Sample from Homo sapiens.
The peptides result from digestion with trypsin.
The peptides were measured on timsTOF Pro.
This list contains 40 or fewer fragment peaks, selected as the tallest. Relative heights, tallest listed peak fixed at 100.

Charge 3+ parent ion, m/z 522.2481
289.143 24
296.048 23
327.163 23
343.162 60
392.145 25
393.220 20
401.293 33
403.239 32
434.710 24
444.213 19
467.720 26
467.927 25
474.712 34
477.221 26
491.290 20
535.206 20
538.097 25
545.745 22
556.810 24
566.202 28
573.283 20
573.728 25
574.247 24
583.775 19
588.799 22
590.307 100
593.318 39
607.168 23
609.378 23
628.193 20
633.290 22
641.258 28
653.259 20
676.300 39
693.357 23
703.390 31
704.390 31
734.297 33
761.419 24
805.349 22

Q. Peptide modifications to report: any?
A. Yes. Mods: propionamide on C11.

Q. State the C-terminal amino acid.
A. R = arginine.

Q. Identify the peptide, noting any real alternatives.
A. NDIFEDAGILC[Propionamide]QR
How sure: 0.99

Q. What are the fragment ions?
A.
b3	343.162
internal FED	392.145
y3	477.221
y4-NH3	573.283
y4	590.307
y5	703.390
b6	734.297

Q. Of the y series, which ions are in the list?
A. y3, y4 and y5.

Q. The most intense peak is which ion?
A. The annotation at m/z 590.307 is y4, which stands for the last 4 residues (LCQR), charge 1+.

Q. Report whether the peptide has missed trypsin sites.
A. None present.

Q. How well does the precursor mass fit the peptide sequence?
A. The calculated m/z equals 522.2523; accordingly, the error equals -8.1 ppm.